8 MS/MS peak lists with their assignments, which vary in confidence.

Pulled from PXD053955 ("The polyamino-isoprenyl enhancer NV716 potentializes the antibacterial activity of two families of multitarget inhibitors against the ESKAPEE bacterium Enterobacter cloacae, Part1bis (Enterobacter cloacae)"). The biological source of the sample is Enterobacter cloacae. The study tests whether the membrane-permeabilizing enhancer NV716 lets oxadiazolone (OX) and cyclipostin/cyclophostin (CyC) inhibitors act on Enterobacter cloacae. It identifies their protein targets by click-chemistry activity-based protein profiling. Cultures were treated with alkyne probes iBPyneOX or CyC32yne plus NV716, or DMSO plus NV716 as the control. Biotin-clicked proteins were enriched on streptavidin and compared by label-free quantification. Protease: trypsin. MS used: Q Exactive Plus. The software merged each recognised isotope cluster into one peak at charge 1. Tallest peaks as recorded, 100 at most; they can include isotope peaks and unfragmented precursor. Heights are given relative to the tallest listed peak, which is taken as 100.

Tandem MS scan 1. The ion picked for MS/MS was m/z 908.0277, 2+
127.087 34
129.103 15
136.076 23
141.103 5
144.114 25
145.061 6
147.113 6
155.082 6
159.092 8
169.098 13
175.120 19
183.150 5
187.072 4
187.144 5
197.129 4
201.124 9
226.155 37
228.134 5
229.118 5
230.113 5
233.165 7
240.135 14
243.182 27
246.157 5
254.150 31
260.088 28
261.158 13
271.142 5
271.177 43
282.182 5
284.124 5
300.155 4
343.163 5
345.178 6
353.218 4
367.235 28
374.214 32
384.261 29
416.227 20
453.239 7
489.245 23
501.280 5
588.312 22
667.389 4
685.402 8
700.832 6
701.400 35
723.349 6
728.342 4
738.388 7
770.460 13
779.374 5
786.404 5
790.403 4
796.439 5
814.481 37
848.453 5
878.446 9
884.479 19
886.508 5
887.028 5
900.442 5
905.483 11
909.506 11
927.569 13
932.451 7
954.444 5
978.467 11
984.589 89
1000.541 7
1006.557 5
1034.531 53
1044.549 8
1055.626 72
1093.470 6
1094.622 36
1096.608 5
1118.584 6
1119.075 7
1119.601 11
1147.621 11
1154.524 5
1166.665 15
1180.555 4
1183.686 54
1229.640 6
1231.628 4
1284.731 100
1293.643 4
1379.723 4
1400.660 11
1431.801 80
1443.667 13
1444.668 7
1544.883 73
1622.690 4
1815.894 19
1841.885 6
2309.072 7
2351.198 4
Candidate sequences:
  K[Carbamyl]VLFTQAGLLLVDQAR: moderate, 80%
  [Carbamyl]-KVLFTQAGLLLVDQAR: very weak, 5%
Measured neutral mass: 1814.041 Da
Fragment annotation, assuming the first:
144.114  a1+
175.120  y1+
230.113  int. TQ
233.165  int. LF-CO
243.182  a2+
246.157  y2+
254.150  b2-NH3+
261.158  int. LF
271.177  b2+
343.163  int. VDQ
367.235  b3-NH3+
374.214  y3+
384.261  b3+
489.245  y4+
588.312  y5+
701.400  y6+
814.481  y7+
927.569  y8+
984.589  y9+
1055.626  y10+
1166.665  y11-NH3+
1183.686  y11+
1284.731  y12+
1431.801  y13+
1544.883  y14+

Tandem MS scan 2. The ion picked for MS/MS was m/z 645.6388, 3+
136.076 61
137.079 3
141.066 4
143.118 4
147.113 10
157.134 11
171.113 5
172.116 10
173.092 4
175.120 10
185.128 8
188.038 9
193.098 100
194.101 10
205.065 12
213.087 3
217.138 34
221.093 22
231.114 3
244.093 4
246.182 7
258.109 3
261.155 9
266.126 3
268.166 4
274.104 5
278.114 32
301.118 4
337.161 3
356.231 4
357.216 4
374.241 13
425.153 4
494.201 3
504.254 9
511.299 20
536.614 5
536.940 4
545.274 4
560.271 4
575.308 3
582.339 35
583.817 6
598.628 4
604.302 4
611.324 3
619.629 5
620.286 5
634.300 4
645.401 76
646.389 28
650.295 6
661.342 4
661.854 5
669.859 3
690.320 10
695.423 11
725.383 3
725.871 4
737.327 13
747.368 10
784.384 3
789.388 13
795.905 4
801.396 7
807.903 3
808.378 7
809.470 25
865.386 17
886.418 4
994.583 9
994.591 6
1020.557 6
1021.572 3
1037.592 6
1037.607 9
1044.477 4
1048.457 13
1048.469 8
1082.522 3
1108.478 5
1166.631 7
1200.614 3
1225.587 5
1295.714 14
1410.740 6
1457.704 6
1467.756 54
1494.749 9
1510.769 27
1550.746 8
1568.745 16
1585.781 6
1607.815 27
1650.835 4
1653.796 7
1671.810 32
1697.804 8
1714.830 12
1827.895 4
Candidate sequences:
  GYGM[Oxidation]GDTAEGK[Carbamyl]NIAHQVK: strong, 90%
Protein: Pyruvate dehydrogenase E1 component (aceE, A0A330GE00); Measured neutral mass: 1933.895 Da
Fragment annotation:
136.076  immonium Y
137.079  immonium Y isotope
147.113  y1+
157.134  int. IA-CO
173.092  int. TA
185.128  int. IA
193.098  a2+
194.101  a2+ isotope
205.065  int. GM[Oxidation]
221.093  b2+
246.182  y2+
258.109  int. AEG
266.126  int. HQ
274.104  int. GDT
278.114  b3+
337.161  int. AHQ
356.231  y3-H2O+
357.216  y3-NH3+
374.241  y3+
425.153  b4+
511.299  y4+
575.308  y10-NH3++
582.339  y5+
583.817  y10++
661.342  y12-NH3++
661.854  y12-NH3++ isotope
669.859  y12++
695.423  y6+
747.368  y14-NH3++
809.470  y7+
1020.557  y9-NH3+
1021.572  y9-NH3+ isotope
1037.592  y9+
1166.631  y10+
1510.769  y14+
1650.835  y16-CH4SO+
1697.804  y16-NH3+
1714.830  y16+

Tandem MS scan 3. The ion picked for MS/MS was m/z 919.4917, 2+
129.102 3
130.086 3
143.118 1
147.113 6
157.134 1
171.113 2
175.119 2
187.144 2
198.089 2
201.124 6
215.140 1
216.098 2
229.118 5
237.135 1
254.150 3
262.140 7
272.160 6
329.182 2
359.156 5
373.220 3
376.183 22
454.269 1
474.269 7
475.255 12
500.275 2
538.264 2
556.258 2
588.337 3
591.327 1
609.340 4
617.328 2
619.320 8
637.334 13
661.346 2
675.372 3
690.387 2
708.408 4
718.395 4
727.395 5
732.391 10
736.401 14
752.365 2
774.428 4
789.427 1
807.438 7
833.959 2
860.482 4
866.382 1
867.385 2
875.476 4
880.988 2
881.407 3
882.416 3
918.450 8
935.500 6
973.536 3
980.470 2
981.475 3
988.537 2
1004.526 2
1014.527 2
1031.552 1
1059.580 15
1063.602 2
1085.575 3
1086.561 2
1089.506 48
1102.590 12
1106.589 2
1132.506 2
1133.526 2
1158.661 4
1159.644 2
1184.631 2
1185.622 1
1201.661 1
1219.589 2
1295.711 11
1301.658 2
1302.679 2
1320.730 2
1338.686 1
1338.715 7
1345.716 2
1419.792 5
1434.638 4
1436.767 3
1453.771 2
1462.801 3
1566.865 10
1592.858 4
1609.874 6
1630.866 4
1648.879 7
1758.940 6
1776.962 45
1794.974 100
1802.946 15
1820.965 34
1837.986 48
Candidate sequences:
  EVLGTHVAQK[Carbamyl]GSLVNDK: strong, 90%
Measured neutral mass: 1836.969 Da
Fragment annotation:
129.102  y1-H2O+
130.086  y1-NH3+
147.113  y1+
201.124  a2+
229.118  b2+
254.150  int. LGT-H2O
262.140  y2+
272.160  int. LGT
359.156  y3-NH3+
376.183  y3+
475.255  y4+
500.275  b5+
588.337  y5+
609.340  a6+
619.320  b6-H2O+
637.334  b6+
661.346  y12-NH3++
675.372  y6+
708.408  a7+
718.395  b7-H2O+
732.391  y7+
736.401  b7+
789.427  b8-H2O+
807.438  b8+
935.500  b9+
1014.527  y9-NH3+
1031.552  y9+
1085.575  y10-NH3+
1086.561  y10-NH3+ isotope
1102.590  y10+
1106.589  b10+
1184.631  y11-NH3+
1185.622  y11-NH3+ isotope
1201.661  y11+
1338.715  y12+
1345.716  b13-H2O+
1462.801  b14+
1592.858  y15-NH3+
1609.874  y15+
1837.986  precursor+

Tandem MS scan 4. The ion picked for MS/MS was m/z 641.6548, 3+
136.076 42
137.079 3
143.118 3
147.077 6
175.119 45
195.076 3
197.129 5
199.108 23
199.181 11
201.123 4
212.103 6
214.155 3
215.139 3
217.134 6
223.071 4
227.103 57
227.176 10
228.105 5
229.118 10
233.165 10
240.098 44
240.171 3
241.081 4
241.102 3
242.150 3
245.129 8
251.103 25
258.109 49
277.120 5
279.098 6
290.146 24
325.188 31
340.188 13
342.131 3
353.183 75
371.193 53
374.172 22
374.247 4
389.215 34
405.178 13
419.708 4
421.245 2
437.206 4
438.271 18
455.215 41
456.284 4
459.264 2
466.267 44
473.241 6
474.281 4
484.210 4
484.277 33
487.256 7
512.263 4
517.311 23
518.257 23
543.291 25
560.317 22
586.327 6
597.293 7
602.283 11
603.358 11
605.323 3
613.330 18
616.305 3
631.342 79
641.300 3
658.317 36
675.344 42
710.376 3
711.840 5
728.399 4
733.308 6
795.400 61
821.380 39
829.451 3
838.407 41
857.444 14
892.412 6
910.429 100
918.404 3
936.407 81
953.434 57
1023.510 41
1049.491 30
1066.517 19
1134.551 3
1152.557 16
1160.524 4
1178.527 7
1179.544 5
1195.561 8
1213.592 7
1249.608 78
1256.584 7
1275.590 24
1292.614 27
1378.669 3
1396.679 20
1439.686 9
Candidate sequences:
  EQIIFPEIDYDK[Carbamyl]VDR: strong, 90%
Protein: Large ribosomal subunit protein uL5 (rplE, A0A0M7J699); Measured neutral mass: 1921.943 Da
Fragment annotation:
136.076  immonium Y
137.079  immonium Y isotope
175.119  y1+
199.108  int. PE-CO
199.181  int. II-CO
201.123  int. ID-CO
214.155  int. QI-CO
217.134  int. FP-CO
227.103  int. PE
227.176  int. II
228.105  int. PE isotope
229.118  int. ID
240.098  b2-H2O+
241.081  b2-NH3+
241.102  b2-H2O+ isotope
242.150  int. QI
245.129  int. FP
251.103  int. DY-CO
258.109  b2+
279.098  int. DY
290.146  y2+
340.188  int. PEI
353.183  b3-H2O+
371.193  b3+
374.172  int. FPE
374.247  int. IIF
389.215  y3+
419.708  y6++
455.215  int. PEID
456.284  a4+
466.267  b4-H2O+
484.277  b4+
487.256  int. IFPE
518.257  y12+++
543.291  y4-NH3+
560.317  y4+
603.358  a5+
613.330  b5-H2O+
631.342  b5+
658.317  y5-NH3+
675.344  y5+
728.399  b6+
733.308  int. PEIDYD
821.380  y6-NH3+
829.451  a7+
838.407  y6+
857.444  b7+
936.407  y7-NH3+
953.434  y7+
1049.491  y8-NH3+
1066.517  y8+
1178.527  y9-NH3+
1179.544  y9-NH3+ isotope
1195.561  y9+
1275.590  y10-NH3+
1292.614  y10+
1439.686  y11+

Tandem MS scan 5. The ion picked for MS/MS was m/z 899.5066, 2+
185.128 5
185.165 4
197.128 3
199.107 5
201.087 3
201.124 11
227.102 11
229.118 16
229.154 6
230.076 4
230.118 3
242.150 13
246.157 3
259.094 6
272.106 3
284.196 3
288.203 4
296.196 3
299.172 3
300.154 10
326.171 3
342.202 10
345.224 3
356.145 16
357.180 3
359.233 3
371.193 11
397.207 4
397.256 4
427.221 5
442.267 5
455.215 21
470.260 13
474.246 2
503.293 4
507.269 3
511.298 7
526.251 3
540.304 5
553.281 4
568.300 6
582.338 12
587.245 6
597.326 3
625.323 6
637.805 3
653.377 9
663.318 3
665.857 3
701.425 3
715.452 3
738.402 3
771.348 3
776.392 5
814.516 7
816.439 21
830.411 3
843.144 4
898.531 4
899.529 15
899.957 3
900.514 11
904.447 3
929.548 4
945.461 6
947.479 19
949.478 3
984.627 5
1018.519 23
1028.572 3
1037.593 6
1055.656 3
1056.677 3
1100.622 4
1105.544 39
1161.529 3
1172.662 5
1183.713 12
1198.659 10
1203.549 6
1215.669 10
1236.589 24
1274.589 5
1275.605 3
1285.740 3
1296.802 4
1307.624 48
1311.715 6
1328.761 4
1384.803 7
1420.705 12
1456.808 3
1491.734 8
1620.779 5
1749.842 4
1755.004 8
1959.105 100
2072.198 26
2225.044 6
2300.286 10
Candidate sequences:
  GIEAVIDK[Carbamyl]DLSAALLAR: weak, 40%
Measured neutral mass: 1796.999 Da
Fragment annotation:
246.157  y2+
300.154  b3+
359.233  y3+
371.193  b4+
442.267  a5+
470.260  b5+
701.425  y7+
814.516  y8+
929.548  y9+
1100.622  y10+
1198.659  y11-NH3+
1215.669  y11+
1311.715  y12-NH3+
1328.761  y12+

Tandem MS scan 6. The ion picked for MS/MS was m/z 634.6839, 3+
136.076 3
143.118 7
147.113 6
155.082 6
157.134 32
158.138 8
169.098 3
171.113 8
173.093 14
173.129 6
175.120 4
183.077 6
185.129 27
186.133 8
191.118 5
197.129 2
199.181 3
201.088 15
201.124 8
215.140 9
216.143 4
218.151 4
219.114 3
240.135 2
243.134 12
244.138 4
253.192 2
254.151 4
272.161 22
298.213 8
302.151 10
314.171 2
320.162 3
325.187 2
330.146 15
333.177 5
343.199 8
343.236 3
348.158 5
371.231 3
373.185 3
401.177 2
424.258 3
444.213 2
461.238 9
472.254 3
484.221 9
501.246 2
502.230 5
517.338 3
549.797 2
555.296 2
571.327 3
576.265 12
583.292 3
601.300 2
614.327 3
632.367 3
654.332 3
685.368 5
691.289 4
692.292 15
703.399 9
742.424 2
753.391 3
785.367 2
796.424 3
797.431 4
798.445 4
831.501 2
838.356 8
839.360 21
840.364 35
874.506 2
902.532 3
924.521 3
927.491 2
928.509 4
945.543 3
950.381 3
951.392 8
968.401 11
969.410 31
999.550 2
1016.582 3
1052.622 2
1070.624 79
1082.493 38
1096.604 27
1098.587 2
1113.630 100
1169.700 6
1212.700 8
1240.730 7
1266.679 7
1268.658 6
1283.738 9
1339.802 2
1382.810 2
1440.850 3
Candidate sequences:
  EAFATVAVPAAK[Carbamyl]ADELKK: strong, 90%
Measured neutral mass: 1901.030 Da
Fragment annotation:
147.113  y1+
173.093  a2+
183.077  b2-H2O+
201.088  b2+
240.135  int. PAA
254.151  int. ATV-H2O
272.161  int. ATV
320.162  a3+
330.146  b3-H2O+
343.199  y6-H2O++
348.158  b3+
371.231  int. ELK
401.177  b4-H2O+
502.230  b5-H2O+
517.338  y4+
601.300  b6-H2O+
632.367  y5+
703.399  y6+
742.424  y14++
874.506  y7+
928.509  y8-NH3+
945.543  y8+
999.550  y9-NH3+
1016.582  y9+
1096.604  y10-NH3+
1113.630  y10+
1212.700  y11+
1283.738  y12+
1382.810  y13+

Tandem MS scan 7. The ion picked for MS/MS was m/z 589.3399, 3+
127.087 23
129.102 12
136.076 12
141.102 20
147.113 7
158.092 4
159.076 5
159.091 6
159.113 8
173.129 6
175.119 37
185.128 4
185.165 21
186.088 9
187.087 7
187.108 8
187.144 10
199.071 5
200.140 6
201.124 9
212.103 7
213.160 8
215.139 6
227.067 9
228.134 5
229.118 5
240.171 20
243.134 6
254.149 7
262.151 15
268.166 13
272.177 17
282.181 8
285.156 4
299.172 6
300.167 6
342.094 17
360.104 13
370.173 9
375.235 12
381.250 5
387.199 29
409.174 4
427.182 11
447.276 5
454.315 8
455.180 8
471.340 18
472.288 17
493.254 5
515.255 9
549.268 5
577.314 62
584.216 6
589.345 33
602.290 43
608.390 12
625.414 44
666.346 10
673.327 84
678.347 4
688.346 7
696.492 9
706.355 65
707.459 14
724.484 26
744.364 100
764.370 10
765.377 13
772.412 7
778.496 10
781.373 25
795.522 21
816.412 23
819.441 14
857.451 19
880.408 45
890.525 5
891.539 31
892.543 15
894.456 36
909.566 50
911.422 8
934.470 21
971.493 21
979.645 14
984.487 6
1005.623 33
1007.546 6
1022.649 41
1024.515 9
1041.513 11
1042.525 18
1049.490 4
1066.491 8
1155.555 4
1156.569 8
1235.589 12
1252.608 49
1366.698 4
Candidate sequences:
  RLALK[Carbamyl]VANLAASQPDR: strong, 90%
Protein: Glycine--tRNA ligase beta subunit (glyS, A0AB37VI91); Measured neutral mass: 1764.998 Da
Fragment annotation:
127.087  b2-NH3++
158.092  y1-NH3+
159.076  int. AS
175.119  y1+
185.128  int. LA
186.088  int. AN
200.140  int. NL-CO
228.134  int. NL
285.156  int. VAN
299.172  int. ANL
370.173  y3-NH3+
387.199  y3+
454.315  b4+
515.255  y4+
589.345  precursor+++
602.290  y5+
608.390  b5-NH3+
625.414  b5+
673.327  y6+
696.492  a6+
707.459  b6-NH3+
724.484  b6+
744.364  y7+
778.496  b7-NH3+
795.522  b7+
857.451  y8+
909.566  b8+
971.493  y9+
1005.623  b9-NH3+
1022.649  b9+
1024.515  y10-H2O+
1042.525  y10+

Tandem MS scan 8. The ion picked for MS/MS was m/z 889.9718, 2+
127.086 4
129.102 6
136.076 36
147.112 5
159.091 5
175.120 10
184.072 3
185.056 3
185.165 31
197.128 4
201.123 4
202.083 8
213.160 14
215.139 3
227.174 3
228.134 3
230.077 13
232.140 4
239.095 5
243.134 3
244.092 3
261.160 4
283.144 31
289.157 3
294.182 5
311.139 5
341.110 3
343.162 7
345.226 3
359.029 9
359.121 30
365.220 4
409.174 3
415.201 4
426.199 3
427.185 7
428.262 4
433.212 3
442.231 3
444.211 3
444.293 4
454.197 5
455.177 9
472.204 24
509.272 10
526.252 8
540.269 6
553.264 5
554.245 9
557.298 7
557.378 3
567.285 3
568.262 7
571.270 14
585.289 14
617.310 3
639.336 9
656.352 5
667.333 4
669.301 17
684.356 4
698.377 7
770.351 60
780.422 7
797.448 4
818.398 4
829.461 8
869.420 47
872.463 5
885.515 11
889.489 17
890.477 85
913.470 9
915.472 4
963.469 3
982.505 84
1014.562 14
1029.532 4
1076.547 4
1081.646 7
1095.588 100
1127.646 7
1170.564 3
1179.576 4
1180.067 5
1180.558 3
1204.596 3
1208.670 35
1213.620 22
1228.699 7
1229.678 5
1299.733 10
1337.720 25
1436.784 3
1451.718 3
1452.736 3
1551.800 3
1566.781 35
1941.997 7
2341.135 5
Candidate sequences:
  VLN[Deamidated]NEIILVTC[Carbamidomethyl]GSAFK: strong, 90%
  VLNN[Deamidated]EIILVTC[Carbamidomethyl]GSAFK: very weak, 10%
Measured neutral mass: 1777.929 Da
Fragment annotation, assuming the first:
129.102  y1-H2O+
147.112  y1+
185.165  a2+
201.123  int. VT
202.083  int. N[Deamidated]N-CO
213.160  b2+
215.139  int. EI-CO
227.174  int. II
230.077  int. N[Deamidated]N
243.134  int. EI
244.092  int. NE
294.182  y2+
341.110  int. N[Deamidated]NE-H2O
343.162  int. LN[Deamidated]N
359.121  int. N[Deamidated]NE
365.220  y3+
442.231  b4+
472.204  int. LN[Deamidated]NE
509.272  y5+
553.264  b5-H2O+
554.245  b5-NH3+
571.270  b5+
656.352  a6+
667.333  b6-NH3+
669.301  y6+
684.356  b6+
770.351  y7+
780.422  b7-NH3+
797.448  b7+
869.420  y8+
982.505  y9+
1095.588  y10+
1208.670  y11+
1337.720  y12+
1566.781  y14+